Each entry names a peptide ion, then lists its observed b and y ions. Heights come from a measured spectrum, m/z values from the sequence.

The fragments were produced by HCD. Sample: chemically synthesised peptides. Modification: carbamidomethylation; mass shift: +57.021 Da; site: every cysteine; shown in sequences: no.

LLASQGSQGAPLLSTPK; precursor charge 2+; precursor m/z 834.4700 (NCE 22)
227.175 : 23 b2
244.166 : 32 y2
298.213 : 18 b3
345.213 : 25 y3
385.245 : 14 b4
432.245 : 35 y4
442.266 : 1 y9^2
513.303 : 29 b5
545.329 : 20 y5
570.325 : 14 b6
642.351 : 25 y13^2
657.357 : 10 b7
685.867 : 71 y14^2
721.386 : 91 y15^2
755.466 : 100 y7
777.928 : 8 y16^2
785.415 : 29 b8
842.437 : 10 b9
883.525 : 84 y9
913.474 : 41 b10
1010.527 : 2 b11
1011.583 : 32 y10
1098.615 : 29 y11
1123.611 : 10 b12
1155.637 : 88 y12
1236.695 : 15 b13
1283.695 : 19 y13
1323.727 : 8 b14
1370.727 : 14 y14
1424.774 : 10 b15
1441.765 : 10 y15

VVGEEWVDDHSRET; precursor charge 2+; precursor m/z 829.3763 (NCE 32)
199.144 : 56 b2
256.166 : 28 b3
385.208 : 15 b4
405.209 : 8 y3
479.715 : 11 y8^2
492.241 : 29 y4
514.251 : 14 b5
572.755 : 24 y9^2
629.300 : 83 y5
637.276 : 19 y10^2
700.330 : 19 b6
701.797 : 11 y11^2
730.308 : 74 y12^2
744.327 : 61 y6
769.847 : 5 b13^2
779.842 : 25 y13^2
799.398 : 6 b7
859.354 : 100 y7
958.422 : 86 y8
1144.502 : 76 y9
1273.544 : 42 y10
1459.608 : 89 y12

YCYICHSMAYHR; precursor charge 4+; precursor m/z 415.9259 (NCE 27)
156.593 : 8 y2^2
175.119 : 32 y1
238.124 : 6 y3^2
273.643 : 6 y4^2
301.141 : 4 y7^3
312.178 : 32 y2
324.101 : 39 b2
339.163 : 4 y5^2
354.485 : 6 y8^3
382.679 : 8 y6^2
392.180 : 10 y9^3
446.534 : 19 y10^3
451.208 : 48 y7^2
475.241 : 39 y3
487.165 : 8 b3
492.689 : 4 b7^2
499.878 : 15 y11^3
531.224 : 100 y8^2
546.278 : 62 y4
587.766 : 65 y9^2
669.298 : 20 y10^2
677.319 : 29 y5
764.351 : 61 y6
901.410 : 18 y7
1061.440 : 3 y8
1186.448 : 2 b9

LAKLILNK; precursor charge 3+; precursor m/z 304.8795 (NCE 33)
147.113 : 42 y1
185.128 : 4 b2
187.624 : 1 y3^2
261.156 : 100 y2
313.223 : 30 b3
364.755 : 5 y6^2
374.240 : 62 y3
426.307 : 27 b4
487.324 : 25 y4
539.392 : 3 b5
600.408 : 33 y5
728.503 : 2 y6